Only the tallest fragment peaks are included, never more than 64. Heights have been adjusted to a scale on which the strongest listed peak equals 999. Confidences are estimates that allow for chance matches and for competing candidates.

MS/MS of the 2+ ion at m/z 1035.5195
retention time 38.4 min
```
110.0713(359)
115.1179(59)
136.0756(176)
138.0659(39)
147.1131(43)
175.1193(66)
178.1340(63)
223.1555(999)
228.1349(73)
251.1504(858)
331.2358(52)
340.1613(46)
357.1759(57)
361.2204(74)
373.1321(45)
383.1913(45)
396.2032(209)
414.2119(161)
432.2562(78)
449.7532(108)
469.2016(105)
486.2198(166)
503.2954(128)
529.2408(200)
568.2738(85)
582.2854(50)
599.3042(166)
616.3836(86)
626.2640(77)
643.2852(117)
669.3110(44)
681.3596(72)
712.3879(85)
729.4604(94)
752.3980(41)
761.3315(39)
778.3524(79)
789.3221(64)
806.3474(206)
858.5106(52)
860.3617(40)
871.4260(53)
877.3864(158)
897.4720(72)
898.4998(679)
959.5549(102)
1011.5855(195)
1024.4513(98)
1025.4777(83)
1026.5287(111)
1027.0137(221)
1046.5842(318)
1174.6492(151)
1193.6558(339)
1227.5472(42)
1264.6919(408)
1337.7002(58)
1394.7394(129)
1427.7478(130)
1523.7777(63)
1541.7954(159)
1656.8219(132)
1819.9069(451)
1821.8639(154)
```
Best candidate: HIYDNYAFSTEILAASVR (high)
Calculated monoisotopic mass: 2069.0218 Da
Precursor mass error: +1.3 ppm
Cleavages seen: 15 of 17
Protein match: Probable transaldolase (tal, F0R9Y7)
Protein positions: 153-170
Protein's organism: Cellulophaga lytica
Measured neutral mass: 2069.024 Da
Order not fixed by the main ion series: H1-I2, S16-V17
Explained peaks:
223.1555 → a2
251.1504 → b2
1819.9069 → y16
1264.6919 → y12
110.0713 → imm H
1193.6558 → y11
1046.5842 → y10
1027.0137 → precursor-NH3(2+)
396.2032 → b3-H2O
806.3474 → b6
529.2408 → b4
136.0756 → imm Y
414.2119 → b3
1541.7954 → y14
877.3864 → b7
1656.8219 → y15
1427.7478 → y13
503.2954 → y5
643.2852 → b5
959.5549 → y9
1024.4513 → b8
729.4604 → y7
616.3836 → y6
778.3524 → a6
432.2562 → y4
626.2640 → b5-NH3
361.2204 → y3
175.1193 → y1
789.3221 → b6-NH3
1523.7777 → y14-H2O
858.5106 → y8
860.3617 → b7-NH3
Probable co-eluting peptide: INEELINAQGSSVNIEGYYLPNQEVLAK/3 at m/z 1035.86, with y1 147.1131, b2 228.1349, y3 331.2358, b3 357.1759, b4 486.2198, b5 599.3042, b6 712.3879, b8 897.4720, y8 898.4998, y9 1011.5855, y10 1174.6492, y12 1394.7394

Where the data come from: Species in the dataset: Cellulophaga lytica and Pseudosulfitobacter pseudonitzschiae. Cleaved with trypsin. How were the spectra acquired? On Orbitrap Exploris 480, using HCD.